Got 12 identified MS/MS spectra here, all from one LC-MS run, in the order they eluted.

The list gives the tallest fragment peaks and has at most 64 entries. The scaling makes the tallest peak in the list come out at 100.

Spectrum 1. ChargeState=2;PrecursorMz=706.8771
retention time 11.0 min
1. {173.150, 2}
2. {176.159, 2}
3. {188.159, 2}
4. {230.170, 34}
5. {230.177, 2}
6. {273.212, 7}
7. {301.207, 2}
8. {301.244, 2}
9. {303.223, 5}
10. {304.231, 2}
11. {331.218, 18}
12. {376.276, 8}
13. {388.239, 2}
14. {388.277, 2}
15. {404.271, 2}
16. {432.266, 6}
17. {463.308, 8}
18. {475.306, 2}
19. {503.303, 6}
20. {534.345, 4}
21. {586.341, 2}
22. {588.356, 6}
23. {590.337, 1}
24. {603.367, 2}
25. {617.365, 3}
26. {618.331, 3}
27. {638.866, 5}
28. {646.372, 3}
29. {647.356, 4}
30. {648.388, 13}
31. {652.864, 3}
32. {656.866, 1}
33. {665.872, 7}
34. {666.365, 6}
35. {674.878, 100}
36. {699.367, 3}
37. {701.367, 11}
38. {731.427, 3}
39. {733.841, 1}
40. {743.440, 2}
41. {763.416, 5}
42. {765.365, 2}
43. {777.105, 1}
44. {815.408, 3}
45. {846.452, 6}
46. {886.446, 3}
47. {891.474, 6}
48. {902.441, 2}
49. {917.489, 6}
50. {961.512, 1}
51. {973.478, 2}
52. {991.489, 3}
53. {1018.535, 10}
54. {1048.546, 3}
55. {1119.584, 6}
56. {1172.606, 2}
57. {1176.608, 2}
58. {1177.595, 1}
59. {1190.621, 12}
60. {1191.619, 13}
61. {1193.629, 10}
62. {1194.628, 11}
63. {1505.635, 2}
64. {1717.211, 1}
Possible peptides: {"[+229.1629]-ASTEM[+15.9949]SNAK[+229.1629]": 0.90}
Residues the ladder does not order: T3-E4, S6-A8
Ion assignments: 376.276 y1, 648.388 y4, 301.207 b1, 388.239 b2, 618.331 b4, 765.365 b5, 731.427 y5-CH4SO, 961.512 y7-CH4SO, 1048.546 y8-CH4SO, 701.367 b5-CH4SO, 902.441 b7-CH4SO, 973.478 b8-CH4SO, 273.212 a1, 590.337 a4, 674.878 parent-CH4SO^2, 230.170 tag ion

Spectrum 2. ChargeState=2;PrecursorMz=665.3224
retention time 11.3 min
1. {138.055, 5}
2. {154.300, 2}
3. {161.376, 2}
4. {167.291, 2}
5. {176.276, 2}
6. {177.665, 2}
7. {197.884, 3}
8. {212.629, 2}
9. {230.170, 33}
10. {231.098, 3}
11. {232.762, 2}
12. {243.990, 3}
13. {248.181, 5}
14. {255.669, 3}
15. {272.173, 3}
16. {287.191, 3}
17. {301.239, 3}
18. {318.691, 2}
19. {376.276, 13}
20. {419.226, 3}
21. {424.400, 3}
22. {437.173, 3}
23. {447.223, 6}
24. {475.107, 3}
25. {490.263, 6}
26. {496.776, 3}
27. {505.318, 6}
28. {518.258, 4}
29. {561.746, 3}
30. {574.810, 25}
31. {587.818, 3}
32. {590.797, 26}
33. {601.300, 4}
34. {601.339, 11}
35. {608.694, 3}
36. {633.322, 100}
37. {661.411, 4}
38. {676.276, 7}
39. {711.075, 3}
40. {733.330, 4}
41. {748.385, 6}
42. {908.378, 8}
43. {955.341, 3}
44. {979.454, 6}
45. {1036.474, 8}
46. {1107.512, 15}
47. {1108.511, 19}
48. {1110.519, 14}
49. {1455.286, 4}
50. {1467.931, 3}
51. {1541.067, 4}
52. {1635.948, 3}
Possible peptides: {"[+229.1629]-GC[+57.0215]AM[+15.9949]C[+57.0215]EK[+229.1629]": 0.90}
Residues the ladder does not order: M4-C5
Ion assignments: 376.276 y1, 505.318 y2, 287.191 b1, 447.223 b2, 518.258 b3, 748.385 y4-CH4SO, 979.454 y6-CH4SO, 601.300 b4-CH4SO, 419.226 a2, 490.263 a3, 633.322 parent-CH4SO^2, 230.170 tag ion

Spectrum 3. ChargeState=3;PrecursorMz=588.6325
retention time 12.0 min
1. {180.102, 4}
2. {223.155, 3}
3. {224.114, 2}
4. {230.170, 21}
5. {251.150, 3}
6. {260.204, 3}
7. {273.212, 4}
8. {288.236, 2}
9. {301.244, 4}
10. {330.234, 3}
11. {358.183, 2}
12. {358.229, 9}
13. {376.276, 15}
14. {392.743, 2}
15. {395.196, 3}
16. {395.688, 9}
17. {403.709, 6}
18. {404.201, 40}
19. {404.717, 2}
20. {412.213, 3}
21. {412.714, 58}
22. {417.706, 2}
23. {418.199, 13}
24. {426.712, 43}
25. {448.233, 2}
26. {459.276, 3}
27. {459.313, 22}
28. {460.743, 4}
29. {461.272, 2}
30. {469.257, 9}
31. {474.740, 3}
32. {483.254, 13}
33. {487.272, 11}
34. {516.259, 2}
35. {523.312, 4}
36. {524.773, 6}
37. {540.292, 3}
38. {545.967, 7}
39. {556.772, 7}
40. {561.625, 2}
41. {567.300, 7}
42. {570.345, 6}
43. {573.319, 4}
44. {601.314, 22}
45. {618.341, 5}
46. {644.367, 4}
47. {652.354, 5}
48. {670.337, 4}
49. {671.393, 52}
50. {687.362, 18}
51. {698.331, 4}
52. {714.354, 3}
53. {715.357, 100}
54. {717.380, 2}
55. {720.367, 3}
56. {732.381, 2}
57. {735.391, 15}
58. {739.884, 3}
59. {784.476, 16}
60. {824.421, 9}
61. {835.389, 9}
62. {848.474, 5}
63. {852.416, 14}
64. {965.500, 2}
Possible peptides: {"[+229.1629]-QENNHLM[+15.9949]EM[+15.9949]K[+229.1629]": 0.99}
Residues the ladder does not order: none
Ion assignments: 376.276 y1, 523.312 y2, 652.354 y3, 358.229 b1, 487.272 b2, 601.314 b3, 715.357 b4, 852.416 b5, 426.712 b5^2, 965.500 b6, 483.254 b6^2, 556.772 b7^2, 459.313 y2-CH4SO, 735.391 y4-CH4SO, 848.474 y5-CH4SO, 516.259 y6-H2O^2, 469.257 b2-H2O, 698.331 b4-NH3, 835.389 b5-NH3, 417.706 b5-H2O^2, 418.199 b5-NH3^2, 474.740 b6-NH3^2, 330.234 a1, 459.276 a2, 573.319 a3, 687.362 a4, 824.421 a5, 567.300 parent-CH4SO^3, 223.155 internal HL-CO, 251.150 internal HL, 230.170 tag ion

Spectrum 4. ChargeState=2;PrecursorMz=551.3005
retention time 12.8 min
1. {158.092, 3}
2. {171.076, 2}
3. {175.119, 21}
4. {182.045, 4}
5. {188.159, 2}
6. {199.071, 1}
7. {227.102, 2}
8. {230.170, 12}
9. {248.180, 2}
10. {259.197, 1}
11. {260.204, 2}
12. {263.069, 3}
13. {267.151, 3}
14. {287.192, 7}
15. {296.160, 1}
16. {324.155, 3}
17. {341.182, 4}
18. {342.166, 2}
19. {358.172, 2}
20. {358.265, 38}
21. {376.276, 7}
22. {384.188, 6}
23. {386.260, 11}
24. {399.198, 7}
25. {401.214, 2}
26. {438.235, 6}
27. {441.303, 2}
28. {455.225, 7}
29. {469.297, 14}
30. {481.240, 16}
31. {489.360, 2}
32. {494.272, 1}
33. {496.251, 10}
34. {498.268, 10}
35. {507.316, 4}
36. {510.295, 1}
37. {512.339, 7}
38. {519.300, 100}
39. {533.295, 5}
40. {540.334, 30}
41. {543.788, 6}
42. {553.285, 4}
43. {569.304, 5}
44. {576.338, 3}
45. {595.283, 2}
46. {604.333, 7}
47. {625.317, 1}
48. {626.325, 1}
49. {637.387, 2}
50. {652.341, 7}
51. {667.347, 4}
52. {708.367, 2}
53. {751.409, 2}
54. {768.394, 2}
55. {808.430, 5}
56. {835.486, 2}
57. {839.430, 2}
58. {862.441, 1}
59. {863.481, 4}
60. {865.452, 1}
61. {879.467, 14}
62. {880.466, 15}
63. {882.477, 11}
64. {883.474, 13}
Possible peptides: {"[+229.1629]-GVM[+15.9949]APPER": 0.99}
Residues the ladder does not order: P6-E7
Ion assignments: 175.119 y1, 401.214 y3, 498.268 y4, 569.304 y5, 287.192 b1, 386.260 b2, 533.295 b3, 604.333 b4, 158.092 y1-NH3, 384.188 y3-NH3, 481.240 y4-NH3, 652.341 y6-CH4SO, 751.409 y7-CH4SO, 399.198 y7-H2O^2, 469.297 b3-CH4SO, 540.334 b4-CH4SO, 637.387 b5-CH4SO, 863.481 b7-CH4SO, 259.197 a1, 358.265 a2, 576.338 a4, 519.300 parent-CH4SO^2, 324.155 internal PPE, 230.170 tag ion

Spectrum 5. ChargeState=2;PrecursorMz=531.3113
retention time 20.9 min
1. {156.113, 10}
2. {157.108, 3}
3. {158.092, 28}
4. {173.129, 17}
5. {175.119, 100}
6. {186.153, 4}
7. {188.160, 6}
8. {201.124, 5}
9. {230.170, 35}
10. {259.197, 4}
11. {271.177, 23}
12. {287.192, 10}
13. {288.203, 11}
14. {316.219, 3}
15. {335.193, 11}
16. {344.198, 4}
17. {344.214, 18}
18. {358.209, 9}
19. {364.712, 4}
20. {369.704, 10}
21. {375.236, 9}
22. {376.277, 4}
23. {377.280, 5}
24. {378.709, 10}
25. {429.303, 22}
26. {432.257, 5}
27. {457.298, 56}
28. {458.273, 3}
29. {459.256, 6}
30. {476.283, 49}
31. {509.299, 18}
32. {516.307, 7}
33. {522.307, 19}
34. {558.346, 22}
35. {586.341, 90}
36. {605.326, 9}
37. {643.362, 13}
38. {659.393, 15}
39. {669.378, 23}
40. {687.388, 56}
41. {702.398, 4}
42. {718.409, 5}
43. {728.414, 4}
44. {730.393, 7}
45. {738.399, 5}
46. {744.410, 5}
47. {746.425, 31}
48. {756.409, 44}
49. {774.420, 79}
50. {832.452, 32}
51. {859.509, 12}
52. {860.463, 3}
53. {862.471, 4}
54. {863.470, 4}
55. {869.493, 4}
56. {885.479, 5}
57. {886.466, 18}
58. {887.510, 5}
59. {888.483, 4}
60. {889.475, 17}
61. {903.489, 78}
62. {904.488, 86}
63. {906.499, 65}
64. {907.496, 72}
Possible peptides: {"[+229.1629]-GGLETSLR": 0.99}
Residues the ladder does not order: none
Ion assignments: 175.119 y1, 288.203 y2, 375.236 y3, 476.283 y4, 605.326 y5, 718.409 y6, 287.192 b1, 344.214 b2, 457.298 b3, 586.341 b4, 687.388 b5, 774.420 b6, 887.510 b7, 157.108 y1-H2O, 158.092 y1-NH3, 271.177 y2-NH3, 358.209 y3-NH3, 458.273 y4-H2O, 459.256 y4-NH3, 669.378 b5-H2O, 756.409 b6-H2O, 869.493 b7-H2O, 259.197 a1, 316.219 a2, 429.303 a3, 558.346 a4, 659.393 a5, 746.425 a6, 859.509 a7, 522.307 parent-H2O^2, 173.129 internal SL-CO, 201.124 internal SL, 230.170 tag ion

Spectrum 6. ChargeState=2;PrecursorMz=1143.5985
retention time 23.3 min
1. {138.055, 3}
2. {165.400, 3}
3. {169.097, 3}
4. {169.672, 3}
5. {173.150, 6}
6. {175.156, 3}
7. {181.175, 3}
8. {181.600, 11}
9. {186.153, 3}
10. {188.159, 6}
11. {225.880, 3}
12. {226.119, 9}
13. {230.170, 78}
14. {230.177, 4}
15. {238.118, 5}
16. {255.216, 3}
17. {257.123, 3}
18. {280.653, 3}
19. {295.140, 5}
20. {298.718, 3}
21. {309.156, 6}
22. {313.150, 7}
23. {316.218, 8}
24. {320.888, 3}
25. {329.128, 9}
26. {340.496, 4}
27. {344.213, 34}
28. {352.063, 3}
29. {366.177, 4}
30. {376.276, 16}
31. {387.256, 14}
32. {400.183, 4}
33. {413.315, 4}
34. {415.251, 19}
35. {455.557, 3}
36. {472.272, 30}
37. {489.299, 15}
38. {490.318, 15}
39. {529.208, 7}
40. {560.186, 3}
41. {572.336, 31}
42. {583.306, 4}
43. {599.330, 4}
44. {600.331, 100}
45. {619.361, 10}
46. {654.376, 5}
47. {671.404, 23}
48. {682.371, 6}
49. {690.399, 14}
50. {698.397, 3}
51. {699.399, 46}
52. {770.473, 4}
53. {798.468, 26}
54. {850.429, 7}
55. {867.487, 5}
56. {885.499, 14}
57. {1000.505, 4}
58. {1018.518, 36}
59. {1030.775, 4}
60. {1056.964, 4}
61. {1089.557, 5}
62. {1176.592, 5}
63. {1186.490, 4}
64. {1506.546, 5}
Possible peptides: {"[+229.1629]-NAGQVVSPQSAPAC[+57.0215]AENK[+229.1629]": 0.99}
Residues the ladder does not order: P8-Q9, P12-A13
Ion assignments: 376.276 y1, 490.318 y2, 619.361 y3, 690.399 y4, 850.429 y5, 1018.518 y7, 1089.557 y8, 1176.592 y9, 344.213 b1, 415.251 b2, 472.272 b3, 600.331 b4, 699.399 b5, 798.468 b6, 885.499 b7, 1000.505 y7-H2O, 583.306 b4-NH3, 682.371 b5-NH3, 867.487 b7-H2O, 316.218 a1, 387.256 a2, 572.336 a4, 671.404 a5, 770.473 a6, 169.097 internal AP, 226.119 internal PQ, 257.123 internal AGQ, 295.140 internal SPQ-H2O, 313.150 internal SPQ, 329.128 internal PAC[+57.0215], 400.183 internal SPQS, 529.208 internal PAC[+57.0215]AE, 230.170 tag ion

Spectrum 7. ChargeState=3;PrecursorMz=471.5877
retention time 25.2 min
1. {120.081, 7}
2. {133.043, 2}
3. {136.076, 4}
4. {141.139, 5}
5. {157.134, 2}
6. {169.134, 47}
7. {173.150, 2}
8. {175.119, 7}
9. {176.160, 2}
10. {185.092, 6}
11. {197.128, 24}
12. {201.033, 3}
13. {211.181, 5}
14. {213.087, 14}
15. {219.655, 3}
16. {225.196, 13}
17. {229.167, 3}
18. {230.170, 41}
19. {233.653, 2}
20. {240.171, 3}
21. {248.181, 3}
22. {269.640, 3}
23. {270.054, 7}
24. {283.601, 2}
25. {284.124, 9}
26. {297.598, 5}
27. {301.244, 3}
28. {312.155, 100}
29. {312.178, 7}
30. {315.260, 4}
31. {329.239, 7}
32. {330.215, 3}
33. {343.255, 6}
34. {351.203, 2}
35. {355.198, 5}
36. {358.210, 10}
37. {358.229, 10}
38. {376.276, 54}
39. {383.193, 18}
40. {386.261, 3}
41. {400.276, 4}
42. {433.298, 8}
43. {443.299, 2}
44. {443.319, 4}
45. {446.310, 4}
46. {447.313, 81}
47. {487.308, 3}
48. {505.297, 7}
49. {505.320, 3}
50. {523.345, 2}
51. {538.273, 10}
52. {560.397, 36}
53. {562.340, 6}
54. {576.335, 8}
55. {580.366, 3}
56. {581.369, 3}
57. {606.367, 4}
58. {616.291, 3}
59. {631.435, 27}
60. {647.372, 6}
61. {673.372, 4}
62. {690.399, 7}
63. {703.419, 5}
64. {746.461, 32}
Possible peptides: {"[+229.1629]-QFAALDPEHR": 0.90}
Residues the ladder does not order: L5-D6, P7-E8
Ion assignments: 175.119 y1, 312.178 y2, 538.273 y4, 269.640 y4^2, 358.229 b1, 505.297 b2, 576.335 b3, 647.372 b4, 120.081 imm(F), 230.170 tag ion

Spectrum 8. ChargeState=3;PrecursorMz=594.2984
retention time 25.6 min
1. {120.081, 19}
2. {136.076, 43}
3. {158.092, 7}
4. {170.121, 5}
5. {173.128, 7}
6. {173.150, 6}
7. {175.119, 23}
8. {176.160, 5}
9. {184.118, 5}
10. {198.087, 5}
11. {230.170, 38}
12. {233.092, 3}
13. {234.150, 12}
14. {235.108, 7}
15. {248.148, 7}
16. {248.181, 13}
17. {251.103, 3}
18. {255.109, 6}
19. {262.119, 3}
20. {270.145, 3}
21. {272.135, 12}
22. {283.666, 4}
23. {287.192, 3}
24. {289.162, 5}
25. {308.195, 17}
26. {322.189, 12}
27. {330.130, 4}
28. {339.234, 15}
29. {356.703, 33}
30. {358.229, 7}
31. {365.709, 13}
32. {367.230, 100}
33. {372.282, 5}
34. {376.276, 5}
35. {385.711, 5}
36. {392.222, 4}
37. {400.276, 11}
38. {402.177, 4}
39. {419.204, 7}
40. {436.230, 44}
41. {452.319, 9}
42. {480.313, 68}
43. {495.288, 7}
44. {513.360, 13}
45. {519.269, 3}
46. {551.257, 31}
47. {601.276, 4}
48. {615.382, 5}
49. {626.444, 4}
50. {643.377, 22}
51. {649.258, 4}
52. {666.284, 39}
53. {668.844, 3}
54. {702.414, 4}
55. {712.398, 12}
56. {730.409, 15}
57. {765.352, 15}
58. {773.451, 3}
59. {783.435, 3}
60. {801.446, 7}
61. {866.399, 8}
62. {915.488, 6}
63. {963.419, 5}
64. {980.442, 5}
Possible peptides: {"[+229.1629]-HLYSANTVDDFNR": 0.99}
Residues the ladder does not order: none
Ion assignments: 175.119 y1, 289.162 y2, 436.230 y3, 551.257 y4, 666.284 y5, 765.352 y6, 866.399 y7, 980.442 y8, 367.230 b1, 184.118 b1^2, 480.313 b2, 643.377 b3, 322.189 b3^2, 730.409 b4, 365.709 b4^2, 801.446 b5, 915.488 b6, 158.092 y1-NH3, 272.135 y2-NH3, 419.204 y3-NH3, 649.258 y5-NH3, 963.419 y8-NH3, 712.398 b4-H2O, 356.703 b4-H2O^2, 783.435 b5-H2O, 392.222 b5-H2O^2, 339.234 a1, 452.319 a2, 615.382 a3, 702.414 a4, 773.451 a5, 233.092 internal YS-H2O, 251.103 internal YS, 262.119 internal FN, 330.130 internal VDD, 120.081 imm(F), 136.076 imm(Y), 230.170 tag ion

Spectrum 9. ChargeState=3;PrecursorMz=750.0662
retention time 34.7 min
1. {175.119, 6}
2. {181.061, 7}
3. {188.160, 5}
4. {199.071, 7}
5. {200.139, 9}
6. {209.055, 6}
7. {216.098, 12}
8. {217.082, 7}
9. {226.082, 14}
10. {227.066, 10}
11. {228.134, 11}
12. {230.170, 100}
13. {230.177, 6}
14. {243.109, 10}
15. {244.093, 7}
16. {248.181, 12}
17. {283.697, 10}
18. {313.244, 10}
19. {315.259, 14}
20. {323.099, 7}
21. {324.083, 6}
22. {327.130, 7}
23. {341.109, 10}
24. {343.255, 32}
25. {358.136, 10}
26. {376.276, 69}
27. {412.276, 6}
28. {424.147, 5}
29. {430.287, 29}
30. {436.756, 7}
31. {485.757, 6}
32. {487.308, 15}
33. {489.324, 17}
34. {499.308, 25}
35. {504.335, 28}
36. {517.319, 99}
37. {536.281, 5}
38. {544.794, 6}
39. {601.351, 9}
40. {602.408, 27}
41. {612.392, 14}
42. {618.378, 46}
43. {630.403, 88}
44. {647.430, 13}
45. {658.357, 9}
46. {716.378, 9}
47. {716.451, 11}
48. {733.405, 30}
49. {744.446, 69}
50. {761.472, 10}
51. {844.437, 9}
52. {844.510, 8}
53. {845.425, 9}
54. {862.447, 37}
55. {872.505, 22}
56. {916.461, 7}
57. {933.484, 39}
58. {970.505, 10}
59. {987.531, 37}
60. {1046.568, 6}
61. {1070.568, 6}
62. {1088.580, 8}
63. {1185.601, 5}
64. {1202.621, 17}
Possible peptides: {"[+229.1629]-LSSLNQDTNLAEDNQK[+229.1629]": 0.99}
Residues the ladder does not order: none
Ion assignments: 376.276 y1, 504.335 y2, 618.378 y3, 733.405 y4, 862.447 y5, 933.484 y6, 1046.568 y7, 343.255 b1, 430.287 b2, 517.319 b3, 630.403 b4, 744.446 b5, 872.505 b6, 987.531 b7, 1088.580 b8, 1202.621 b9, 487.308 y2-NH3, 601.351 y3-NH3, 716.378 y4-NH3, 844.437 y5-H2O, 845.425 y5-NH3, 916.461 y6-NH3, 412.276 b2-H2O, 499.308 b3-H2O, 612.392 b4-H2O, 970.505 b7-NH3, 1070.568 b8-H2O, 1185.601 b9-NH3, 315.259 a1, 489.324 a3, 602.408 a4, 716.451 a5, 844.510 a6, 199.071 internal DT-H2O, 200.139 internal LN-CO, 216.098 internal TN, 217.082 internal DT, 228.134 internal LN, 243.109 internal NQ, 244.093 internal QD, 358.136 internal NQD, 230.170 tag ion

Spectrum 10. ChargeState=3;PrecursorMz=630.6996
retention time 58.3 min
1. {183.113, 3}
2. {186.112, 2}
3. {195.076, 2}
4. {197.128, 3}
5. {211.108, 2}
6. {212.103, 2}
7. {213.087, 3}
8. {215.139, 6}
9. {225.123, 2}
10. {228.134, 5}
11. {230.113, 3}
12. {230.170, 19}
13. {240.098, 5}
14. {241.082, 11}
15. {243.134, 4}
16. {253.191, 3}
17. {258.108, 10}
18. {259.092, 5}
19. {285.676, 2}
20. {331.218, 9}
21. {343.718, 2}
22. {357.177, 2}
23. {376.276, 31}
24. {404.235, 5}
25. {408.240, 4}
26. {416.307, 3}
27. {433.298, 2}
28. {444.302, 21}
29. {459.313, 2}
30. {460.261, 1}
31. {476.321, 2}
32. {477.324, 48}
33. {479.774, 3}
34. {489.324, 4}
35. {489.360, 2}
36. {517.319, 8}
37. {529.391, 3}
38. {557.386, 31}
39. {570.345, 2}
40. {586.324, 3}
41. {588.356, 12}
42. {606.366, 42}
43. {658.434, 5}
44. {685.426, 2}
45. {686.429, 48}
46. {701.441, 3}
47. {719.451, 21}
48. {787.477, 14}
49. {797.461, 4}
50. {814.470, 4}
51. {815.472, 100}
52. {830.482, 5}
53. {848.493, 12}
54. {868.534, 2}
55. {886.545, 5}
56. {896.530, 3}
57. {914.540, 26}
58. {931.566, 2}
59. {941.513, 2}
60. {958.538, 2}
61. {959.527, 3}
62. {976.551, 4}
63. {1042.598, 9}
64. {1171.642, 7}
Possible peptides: {"[+229.1629]-TLLEEVQELETK[+229.1629]": 0.99}
Residues the ladder does not order: none
Ion assignments: 376.276 y1, 477.324 y2, 606.366 y3, 719.451 y4, 848.493 y5, 976.551 y6, 331.218 b1, 444.302 b2, 557.386 b3, 686.429 b4, 815.472 b5, 914.540 b6, 1042.598 b7, 1171.642 b8, 459.313 y2-H2O, 588.356 y3-H2O, 701.441 y4-H2O, 830.482 y5-H2O, 958.538 y6-H2O, 959.527 y6-NH3, 479.774 y6-H2O^2, 797.461 b5-H2O, 896.530 b6-H2O, 416.307 a2, 529.391 a3, 658.434 a4, 787.477 a5, 886.545 a6, 215.139 internal LE-CO, 225.123 internal LE-H2O, 228.134 internal VQ, 230.113 internal QE-CO, 240.098 internal QE-H2O, 241.082 internal EE-H2O, 243.134 internal LE, 258.108 internal QE, 259.092 internal EE, 357.177 internal EVQ, 230.170 tag ion

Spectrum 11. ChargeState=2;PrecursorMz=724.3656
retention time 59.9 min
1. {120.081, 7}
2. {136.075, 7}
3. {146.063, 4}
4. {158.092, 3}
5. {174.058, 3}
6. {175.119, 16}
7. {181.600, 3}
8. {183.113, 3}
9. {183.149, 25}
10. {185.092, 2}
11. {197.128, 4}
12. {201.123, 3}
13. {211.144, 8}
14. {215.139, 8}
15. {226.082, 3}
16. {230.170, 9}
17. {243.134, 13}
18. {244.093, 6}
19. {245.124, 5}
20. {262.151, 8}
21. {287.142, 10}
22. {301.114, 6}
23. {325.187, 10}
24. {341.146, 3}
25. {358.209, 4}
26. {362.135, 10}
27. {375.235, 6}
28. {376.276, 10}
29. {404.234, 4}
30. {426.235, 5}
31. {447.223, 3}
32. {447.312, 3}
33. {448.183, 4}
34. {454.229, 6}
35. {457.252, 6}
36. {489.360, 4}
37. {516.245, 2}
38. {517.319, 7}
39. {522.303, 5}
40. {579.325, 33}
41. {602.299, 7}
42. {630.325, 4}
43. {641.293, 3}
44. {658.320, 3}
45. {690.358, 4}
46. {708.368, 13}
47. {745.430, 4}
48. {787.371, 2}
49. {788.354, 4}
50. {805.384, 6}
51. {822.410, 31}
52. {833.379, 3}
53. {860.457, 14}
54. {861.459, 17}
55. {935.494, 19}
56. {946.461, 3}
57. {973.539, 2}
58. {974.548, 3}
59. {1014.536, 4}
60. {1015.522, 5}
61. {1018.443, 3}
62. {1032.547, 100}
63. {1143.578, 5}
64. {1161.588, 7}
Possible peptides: {"[+42.0106]-MLEPLNEGFLSR": 0.99}
Residues the ladder does not order: none
Ion assignments: 175.119 y1, 262.151 y2, 375.235 y3, 522.303 y4, 579.325 y5, 708.368 y6, 822.410 y7, 935.494 y8, 1032.547 y9, 1161.588 y10, 174.058 b1, 287.142 b2, 158.092 y1-NH3, 245.124 y2-NH3, 358.209 y3-NH3, 690.358 y6-H2O, 805.384 y7-NH3, 1014.536 y9-H2O, 1015.522 y9-NH3, 1143.578 y10-H2O, 146.063 a1, 183.113 internal LS-H2O, 183.149 internal PL-CO, 201.123 internal LS, 211.144 internal PL, 215.139 internal LE-CO, 226.082 internal NE-H2O, 243.134 internal LE, 244.093 internal NE, 301.114 internal NEG, 325.187 internal PLN, 447.223 internal EGFL, 448.183 internal NEGF, 454.229 internal EPLN, 658.320 internal PLNEGF, 120.081 imm(F)
Apparently also in the isolation window: [+229.1629]-SSLLDDLLTESEDM[+15.9949]AQR [z=3] - 404.234 b2, 517.319 b3, 745.430 b5, 860.457 b6, 973.539 b7

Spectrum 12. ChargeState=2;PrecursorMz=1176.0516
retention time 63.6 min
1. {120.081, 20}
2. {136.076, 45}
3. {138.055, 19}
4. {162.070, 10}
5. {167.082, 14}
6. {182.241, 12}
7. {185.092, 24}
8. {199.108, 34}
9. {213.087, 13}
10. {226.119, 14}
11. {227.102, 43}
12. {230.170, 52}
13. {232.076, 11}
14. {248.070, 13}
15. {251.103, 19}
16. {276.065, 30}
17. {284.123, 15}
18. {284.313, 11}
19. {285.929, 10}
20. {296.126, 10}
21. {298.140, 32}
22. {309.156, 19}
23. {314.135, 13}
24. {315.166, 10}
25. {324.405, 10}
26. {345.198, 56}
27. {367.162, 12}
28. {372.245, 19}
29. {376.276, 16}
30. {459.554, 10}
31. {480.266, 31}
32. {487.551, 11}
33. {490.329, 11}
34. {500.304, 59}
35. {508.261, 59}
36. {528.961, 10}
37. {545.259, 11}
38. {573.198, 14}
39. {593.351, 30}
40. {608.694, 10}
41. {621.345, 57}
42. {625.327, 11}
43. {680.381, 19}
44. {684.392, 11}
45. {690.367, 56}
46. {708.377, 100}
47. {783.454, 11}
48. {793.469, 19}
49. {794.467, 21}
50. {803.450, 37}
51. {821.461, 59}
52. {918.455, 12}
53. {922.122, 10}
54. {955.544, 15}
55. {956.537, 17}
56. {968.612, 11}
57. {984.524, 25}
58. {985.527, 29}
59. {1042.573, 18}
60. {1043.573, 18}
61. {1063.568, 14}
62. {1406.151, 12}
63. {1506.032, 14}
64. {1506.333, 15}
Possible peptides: {"[+229.1629]-DYLSLYLQDSPEAC[+57.0215]DYGL": 0.90}
Residues the ladder does not order: L7-L18
Ion assignments: 345.198 b1, 508.261 b2, 621.345 b3, 708.377 b4, 821.461 b5, 984.524 b6, 690.367 b4-H2O, 803.450 b5-H2O, 480.266 a2, 593.351 a3, 680.381 a4, 793.469 a5, 296.126 internal SPE-H2O, 298.140 internal PEA, 314.135 internal SPE, 573.198 internal PEAC[+57.0215]D, 136.076 imm(Y), 230.170 tag ion, 985.527 b6+i

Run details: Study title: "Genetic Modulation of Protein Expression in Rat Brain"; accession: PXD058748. The analysed material came from Rattus norvegicus. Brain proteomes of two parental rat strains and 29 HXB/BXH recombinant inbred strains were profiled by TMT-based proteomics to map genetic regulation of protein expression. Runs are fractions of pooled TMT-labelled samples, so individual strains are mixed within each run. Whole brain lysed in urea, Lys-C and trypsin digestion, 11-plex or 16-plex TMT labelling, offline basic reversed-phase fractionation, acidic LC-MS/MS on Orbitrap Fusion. Recorded for this sample: material: whole brain. Enzyme used for proteolysis: trypsin. These are HCD spectra acquired on Orbitrap Fusion.